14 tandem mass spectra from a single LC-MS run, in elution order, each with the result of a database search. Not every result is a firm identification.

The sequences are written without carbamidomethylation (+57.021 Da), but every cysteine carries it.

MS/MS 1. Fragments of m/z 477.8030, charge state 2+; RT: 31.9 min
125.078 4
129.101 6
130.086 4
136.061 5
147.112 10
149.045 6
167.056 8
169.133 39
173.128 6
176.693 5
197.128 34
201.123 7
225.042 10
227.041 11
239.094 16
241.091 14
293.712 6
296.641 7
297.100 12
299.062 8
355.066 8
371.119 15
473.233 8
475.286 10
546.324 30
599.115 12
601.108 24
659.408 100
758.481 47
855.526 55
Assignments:
- y1 +K, 147.112
- y4 +TNI, 475.286
- y7 +GII, 758.481
- y8 +P, 855.526
- b2 +VP, 197.128
- y1-H2O, 129.101
- y1-NH3, 130.086
- a2, 169.133
Call: VPGIITNIK (0.99)
Explained intensity: 39%
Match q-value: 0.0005
Taxon: Staphylococcus aureus
Observed mass: 953.591 Da
Order not shown by the fragments: G3-I5, T6-I8

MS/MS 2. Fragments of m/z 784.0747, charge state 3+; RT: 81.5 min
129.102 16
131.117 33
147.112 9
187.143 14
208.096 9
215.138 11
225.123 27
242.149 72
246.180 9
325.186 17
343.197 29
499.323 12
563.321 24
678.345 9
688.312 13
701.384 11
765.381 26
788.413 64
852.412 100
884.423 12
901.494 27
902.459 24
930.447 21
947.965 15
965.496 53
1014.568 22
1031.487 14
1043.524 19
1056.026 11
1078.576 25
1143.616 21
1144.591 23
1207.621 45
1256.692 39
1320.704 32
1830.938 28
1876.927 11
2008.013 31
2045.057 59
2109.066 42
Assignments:
- y1 +K, 147.112
- y2 +V, 246.180
- y5 +GM[Oxidation]L, 563.321
- y6 +D, 678.345
- y7 +S, 765.381
- y8 +S, 852.412
- y9 +L, 965.496
- y10 +L, 1078.576
- y11 +E, 1207.621
- y12 +L, 1320.704
- y17 2+, 947.965
- y18 +L, 2008.013
- y19 +T, 2109.066
- b2 +LQ, 242.149
- b3 +T, 343.197
- y1-H2O, 129.102
- y5-CH4SO, 499.323
- y7-CH4SO, 701.384
- y8-CH4SO, 788.413
- y9-CH4SO, 901.494
- y11-CH4SO, 1143.616
- y17-CH4SO, 1830.938
- y17-H2O, 1876.927
- y19-CH4SO, 2045.057
- b2-NH3, 225.123
- b3-H2O, 325.186
- internal-TL-CO, 187.143
- internal-TL, 215.138
Call: LQTLSDDEKLELLSSDGM[Oxidation]LVK (0.99)
Explained intensity: 78%
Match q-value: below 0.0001
Observed mass: 2349.202 Da
Order not shown by the fragments: L1-Q2, S5-K9, G17-L19

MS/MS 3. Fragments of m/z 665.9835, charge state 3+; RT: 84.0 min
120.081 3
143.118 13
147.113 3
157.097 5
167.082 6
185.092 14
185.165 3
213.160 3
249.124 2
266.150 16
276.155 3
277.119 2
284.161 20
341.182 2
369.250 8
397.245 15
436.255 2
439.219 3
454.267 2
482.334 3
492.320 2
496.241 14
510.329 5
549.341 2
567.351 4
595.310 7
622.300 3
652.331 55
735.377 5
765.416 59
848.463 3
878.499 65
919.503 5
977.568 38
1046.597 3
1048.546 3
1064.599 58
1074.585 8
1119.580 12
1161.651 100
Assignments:
- y1 +K, 147.113
- b2 +FE, 277.119
- a2, 249.124
- imm F, 120.081
Call: FEAWFLTTEHTEEDIK (0.60); alternatively something unlisted (0.40)
Observed mass: 1994.929 Da

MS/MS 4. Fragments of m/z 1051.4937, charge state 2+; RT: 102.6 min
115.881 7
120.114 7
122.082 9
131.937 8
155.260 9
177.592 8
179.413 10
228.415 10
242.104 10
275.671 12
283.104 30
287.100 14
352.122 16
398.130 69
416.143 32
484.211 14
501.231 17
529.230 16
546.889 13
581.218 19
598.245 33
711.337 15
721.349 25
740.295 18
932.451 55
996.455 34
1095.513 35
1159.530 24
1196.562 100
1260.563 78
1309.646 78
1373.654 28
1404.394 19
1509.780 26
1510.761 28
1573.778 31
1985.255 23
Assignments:
- y6, 721.349
- y9 +GAM[Oxidation], 996.455
- y10 +Y, 1159.530
- y11 +T, 1260.563
- y12 +I, 1373.654
- y14 +SI, 1573.778
- b4, 416.143
- b5 +I, 529.230
- y9-CH4SO, 932.451
- y11-CH4SO, 1196.562
- y12-CH4SO, 1309.646
- y14-CH4SO, 1509.780
- b3-H2O, 283.104
- b4-H2O, 398.130
- b6-H2O, 598.245
- b7-H2O, 711.337
- a5, 501.231
- internal-GND, 287.100
Call: EGNDISIITYGAM[Oxidation]VQESMK (0.85); alternatively something unlisted (0.15)
Explained intensity: 72%
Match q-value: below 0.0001
Observed mass: 2100.973 Da
Order not shown by the fragments: E1-D4, S6-I7, G11-M13, V14-K19

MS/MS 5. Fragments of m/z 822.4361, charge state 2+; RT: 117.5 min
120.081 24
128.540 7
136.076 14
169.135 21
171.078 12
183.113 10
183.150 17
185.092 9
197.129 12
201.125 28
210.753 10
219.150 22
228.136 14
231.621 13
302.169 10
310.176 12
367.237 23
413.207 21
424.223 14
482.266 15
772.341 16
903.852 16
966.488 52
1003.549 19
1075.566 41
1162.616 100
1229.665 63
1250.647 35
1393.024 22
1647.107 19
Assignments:
- y2 +YK, 310.176
- y3 +N, 424.223
- y8, 966.488
- y10 +PV, 1162.616
- b5, 482.266
- internal-PVTD, 413.207
- imm Y, 136.076
Call: [Gln->pyro-Glu]-QGIISPVTDLNVNYK (0.90)
Explained intensity: 33%
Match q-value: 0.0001
Observed mass: 1642.858 Da
Order not shown by the fragments: Q1-S5, P6-V7, T8-V12, Y14-K15

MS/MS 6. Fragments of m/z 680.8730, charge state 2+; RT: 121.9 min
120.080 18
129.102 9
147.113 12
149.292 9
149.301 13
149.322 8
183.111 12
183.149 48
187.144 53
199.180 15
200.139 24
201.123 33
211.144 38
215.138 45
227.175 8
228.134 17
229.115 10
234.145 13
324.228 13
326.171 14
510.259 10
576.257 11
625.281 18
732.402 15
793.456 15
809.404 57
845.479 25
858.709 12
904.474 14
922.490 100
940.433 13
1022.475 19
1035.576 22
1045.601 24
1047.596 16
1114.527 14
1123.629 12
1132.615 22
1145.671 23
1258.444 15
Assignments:
- y1 +K, 147.113
- y2 +S, 234.145
- y4 +FE, 510.259
- y5 +D, 625.281
- y7 +AL, 809.404
- y8 +I, 922.490
- y9 +I, 1035.576
- y10 +P, 1132.615
- b2 +DL, 229.115
- b3 +P, 326.171
- y1-H2O, 129.102
- y8-H2O, 904.474
- a2, 201.123
- internal-LPI, 324.228
- imm F, 120.080
Call: DLPIIALDFESK (0.99)
Explained intensity: 42%
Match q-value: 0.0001
Taxon: Staphylococcus aureus
Observed mass: 1359.731 Da
Order not shown by the fragments: D1-L2, A6-L7, F9-E10

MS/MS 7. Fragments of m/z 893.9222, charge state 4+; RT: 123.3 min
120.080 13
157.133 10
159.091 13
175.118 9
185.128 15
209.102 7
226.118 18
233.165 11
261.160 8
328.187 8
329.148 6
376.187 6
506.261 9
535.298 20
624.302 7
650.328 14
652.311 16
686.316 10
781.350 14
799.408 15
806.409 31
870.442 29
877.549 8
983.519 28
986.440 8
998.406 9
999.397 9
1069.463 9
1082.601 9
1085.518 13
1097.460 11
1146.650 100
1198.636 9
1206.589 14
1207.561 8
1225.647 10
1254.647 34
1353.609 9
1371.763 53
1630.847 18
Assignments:
- y1 +R, 175.118
- y6, 686.316
- y7 +L, 799.408
- y8 +A, 870.442
- y9 +L, 983.519
- y10 +V, 1082.601
- y12 +GD, 1254.647
- b2 +AH, 209.102
- b7, 652.311
- b8 +E, 781.350
- b10 +CG, 998.406
- b11 +V, 1097.460
- y15-H2O 2+, 806.409
- internal-DVL, 328.187
- internal-DNV, 329.148
- internal-IFD, 376.187
- imm F, 120.080
Call: AHGETGVECGVEEDNVFIFDIGDVLALTHDSAR (0.90)
Explained intensity: 40%
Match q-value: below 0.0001
Taxon: Staphylococcus aureus
Observed mass: 3571.660 Da
Order not shown by the fragments: A1-H2, G3-V7, C9-G10, E12-I21, G22-D23, T28-A32

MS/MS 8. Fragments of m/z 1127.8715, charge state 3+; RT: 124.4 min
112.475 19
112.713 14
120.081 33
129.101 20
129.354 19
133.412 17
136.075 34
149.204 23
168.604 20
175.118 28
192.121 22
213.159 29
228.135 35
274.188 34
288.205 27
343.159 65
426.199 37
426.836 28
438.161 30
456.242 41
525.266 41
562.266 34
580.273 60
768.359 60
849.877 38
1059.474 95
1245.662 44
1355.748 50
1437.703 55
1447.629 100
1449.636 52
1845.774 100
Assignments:
- y1 +R, 175.118
- y4 +FEE, 580.273
- y6 +ST, 768.359
- y8 +QY, 1059.474
- y11 +SWD, 1447.629
- b2 +VQ, 228.135
- b3 +D, 343.159
- b4 +I, 456.242
- y4-H2O, 562.266
- internal-VL, 213.159
- internal-PNDV, 426.199
- internal-PNDVV, 525.266
- imm F, 120.081
- imm Y, 136.075
Call: VQDIIEPNDVVLLSPACASWDQYSTFEER (0.90)
Explained intensity: 53%
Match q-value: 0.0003
Taxon: Staphylococcus aureus
Observed mass: 3380.593 Da
Order not shown by the fragments: V1-Q2, I5-A18, S19-D21, Q22-Y23, S24-T25, F26-E28

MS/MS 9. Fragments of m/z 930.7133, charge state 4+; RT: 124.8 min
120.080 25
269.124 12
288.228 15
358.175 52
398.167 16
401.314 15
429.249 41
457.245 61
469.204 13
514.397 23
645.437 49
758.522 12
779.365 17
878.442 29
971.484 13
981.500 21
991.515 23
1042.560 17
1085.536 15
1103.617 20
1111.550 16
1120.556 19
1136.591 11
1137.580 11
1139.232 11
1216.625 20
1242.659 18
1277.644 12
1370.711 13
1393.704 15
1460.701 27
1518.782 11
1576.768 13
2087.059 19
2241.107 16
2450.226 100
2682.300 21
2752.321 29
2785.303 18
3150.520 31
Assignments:
- y9, 1042.560
- y13, 1460.701
- y20 2+, 1120.556
- y22 +PI, 2450.226
- y24 +MT, 2682.300
- y29, 3150.520
- b3 +[Gln->pyro-Glu]-QVF, 358.175
- b4 +V, 457.245
- y20-H2O 2+, 1111.550
- y22-H2O 2+, 1216.625
- a4, 429.249
- internal-PGN, 269.124
- internal-PGNE, 398.167
- internal-PGNEA, 469.204
- imm F, 120.080
Call: [Gln->pyro-Glu]-QVFVIPGNEAMTPIAEVHTEISESDHQAILDFAK (0.60); alternatively something unlisted (0.40)
Observed mass: 3718.824 Da

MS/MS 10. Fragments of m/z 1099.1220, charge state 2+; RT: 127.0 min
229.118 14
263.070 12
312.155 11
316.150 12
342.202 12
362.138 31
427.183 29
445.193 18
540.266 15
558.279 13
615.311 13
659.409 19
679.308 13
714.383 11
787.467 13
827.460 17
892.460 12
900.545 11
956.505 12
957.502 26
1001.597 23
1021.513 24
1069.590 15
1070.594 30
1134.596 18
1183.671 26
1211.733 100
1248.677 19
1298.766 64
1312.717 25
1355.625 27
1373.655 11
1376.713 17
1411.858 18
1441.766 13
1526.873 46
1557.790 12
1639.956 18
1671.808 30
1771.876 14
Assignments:
- y6, 659.409
- y7 +Q, 787.467
- y8 +I, 900.545
- y9 +T, 1001.597
- y11 +PI, 1211.733
- y12 +S, 1298.766
- y13 +L, 1411.858
- y14 +D, 1526.873
- y15 +I, 1639.956
- b4, 445.193
- b5 +L, 558.279
- b3-H2O, 312.155
- b4-H2O, 427.183
- b5-H2O, 540.266
- internal-LD, 229.118
- internal-SLD, 316.150
- internal-LDL, 342.202
Call: ESLDLIDLSPITIQGQLTIK (0.99)
Explained intensity: 50%
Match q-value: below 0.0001
Observed mass: 2196.229 Da
Order not shown by the fragments: E1-D4, P10-I11, G15-K20

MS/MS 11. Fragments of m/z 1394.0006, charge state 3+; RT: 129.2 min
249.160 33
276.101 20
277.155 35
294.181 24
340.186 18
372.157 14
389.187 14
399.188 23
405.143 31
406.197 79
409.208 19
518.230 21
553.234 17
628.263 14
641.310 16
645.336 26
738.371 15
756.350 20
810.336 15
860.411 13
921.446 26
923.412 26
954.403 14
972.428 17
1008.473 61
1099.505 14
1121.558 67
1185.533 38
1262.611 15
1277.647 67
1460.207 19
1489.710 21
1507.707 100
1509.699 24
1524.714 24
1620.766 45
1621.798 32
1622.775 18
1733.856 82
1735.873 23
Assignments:
- y2 +FK, 294.181
- y3 +D, 409.208
- y5 +HV, 645.336
- y7 +FE, 921.446
- y8 +S, 1008.473
- y9 +L, 1121.558
- y11 +GV, 1277.647
- y13 +DD, 1507.707
- y14 +I, 1620.766
- y15 +L, 1733.856
- b2 +IY, 277.155
- b3 +E, 406.197
- b7, 923.412
- b10 +PIE, 1262.611
- y13-H2O, 1489.710
- a2, 249.160
- internal-M[Oxidation]Q, 276.101
- internal-EPI, 340.186
- internal-IM[Oxidation]Q, 389.187
- internal-PTEA, 399.188
- internal-M[Oxidation]QE, 405.143
- internal-EIM[Oxidation]Q, 518.230
- internal-YEIM[Oxidation], 553.234
- internal-PTEALE, 641.310
Call: IYEIM[Oxidation]QEPIEPTEALEDSENVLIDDGVLSFEHVDFK (0.90)
Explained intensity: 74%
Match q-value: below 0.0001
Observed mass: 4178.980 Da
Order not shown by the fragments: I1-Y2, I4-E7, P8-E10, P11-V21, G26-V27, F30-E31, H32-V33, F35-K36

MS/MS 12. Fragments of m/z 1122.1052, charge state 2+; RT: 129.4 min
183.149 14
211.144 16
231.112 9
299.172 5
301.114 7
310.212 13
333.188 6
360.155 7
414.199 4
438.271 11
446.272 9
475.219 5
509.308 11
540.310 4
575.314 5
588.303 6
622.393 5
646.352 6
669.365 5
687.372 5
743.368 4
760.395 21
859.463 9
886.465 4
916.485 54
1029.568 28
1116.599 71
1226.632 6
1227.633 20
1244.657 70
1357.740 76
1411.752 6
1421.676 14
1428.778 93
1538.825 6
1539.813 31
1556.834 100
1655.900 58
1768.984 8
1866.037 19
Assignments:
- y3 +TGR, 333.188
- y4 +L, 446.272
- y5 +E, 575.314
- y6 +A, 646.352
- y7 +N, 760.395
- y8 +V, 859.463
- y9 +G, 916.485
- y10 +L, 1029.568
- y11 +S, 1116.599
- y12 +Q, 1244.657
- y13 +L, 1357.740
- y14 +A, 1428.778
- y15 +Q, 1556.834
- y16 +V, 1655.900
- y17 +I, 1768.984
- y18 +P, 1866.037
- b4, 475.219
- b5 +I, 588.303
- b6 +V, 687.372
- b8 +QA, 886.465
- y7-NH3, 743.368
- y12-NH3, 1227.633
- y14-NH3, 1411.752
- y15-H2O, 1538.825
- y15-NH3, 1539.813
- b2-H2O, 231.112
- b3-H2O, 360.155
- b6-H2O, 669.365
- internal-PI-CO, 183.149
- internal-PI, 211.144
- internal-VQA, 299.172
- internal-PIV, 310.212
- internal-VNAE, 414.199
- internal-PIVQ, 438.271
- internal-PIVQA, 509.308
- internal-PIVQAL, 622.393
Call: FTEPIVQALQSLGVNAELTGR (0.99)
Explained intensity: 96%
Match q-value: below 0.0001
Taxon: Staphylococcus aureus
Observed mass: 2242.196 Da
Order not shown by the fragments: F1-E3, T19-R21

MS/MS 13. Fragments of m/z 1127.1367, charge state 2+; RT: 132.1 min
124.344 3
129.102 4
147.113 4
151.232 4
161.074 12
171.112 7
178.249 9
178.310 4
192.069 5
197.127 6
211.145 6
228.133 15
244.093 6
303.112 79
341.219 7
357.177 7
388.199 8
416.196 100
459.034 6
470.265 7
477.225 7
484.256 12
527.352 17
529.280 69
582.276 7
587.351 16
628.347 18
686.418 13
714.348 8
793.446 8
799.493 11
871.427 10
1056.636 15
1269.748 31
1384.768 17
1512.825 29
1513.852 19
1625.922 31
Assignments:
- y1 +K, 147.113
- y5, 587.351
- y6 +V, 686.418
- y7 +L, 799.493
- y10 +GSL, 1056.636
- y13 +GGV, 1269.748
- y1-H2O, 129.102
Call: [Acetyl]-M[Oxidation]NILVIGANGGVGSLLVQQLAK (0.90)
Explained intensity: 15%
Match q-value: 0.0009
Observed mass: 2252.259 Da
Order not shown by the fragments: M1-N9, G10-V12, G13-L15, Q18-A21

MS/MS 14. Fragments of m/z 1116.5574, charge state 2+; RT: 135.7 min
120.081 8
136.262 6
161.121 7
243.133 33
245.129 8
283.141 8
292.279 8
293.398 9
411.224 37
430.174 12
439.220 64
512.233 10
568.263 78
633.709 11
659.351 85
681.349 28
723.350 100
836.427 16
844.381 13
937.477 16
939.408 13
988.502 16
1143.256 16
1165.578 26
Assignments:
- y6, 723.350
- y7 +L, 836.427
- y8 +T, 937.477
- y10 +LD, 1165.578
- b4, 439.220
- b5 +E, 568.263
- b6 +L, 681.349
- y6-CH4SO, 659.351
- a4, 411.224
- internal-IE, 243.133
- internal-PNA, 283.141
- internal-PNAM[Oxidation], 430.174
- imm F, 120.081
Call: [Gln->pyro-Glu]-QDVIELEGTVLDTLPNAM[Oxidation]FK (0.90)
Explained intensity: 81%
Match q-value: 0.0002
Taxon: Staphylococcus aureus
Observed mass: 2231.100 Da
Order not shown by the fragments: Q1-I4, E7-V10, L11-D12, P15-K20

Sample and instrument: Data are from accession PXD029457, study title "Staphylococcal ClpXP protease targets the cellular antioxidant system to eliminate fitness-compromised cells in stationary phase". Material from Staphylococcus aureus was analysed. The digesting enzyme was trypsin. Acquisition was done on Orbitrap Fusion Lumos.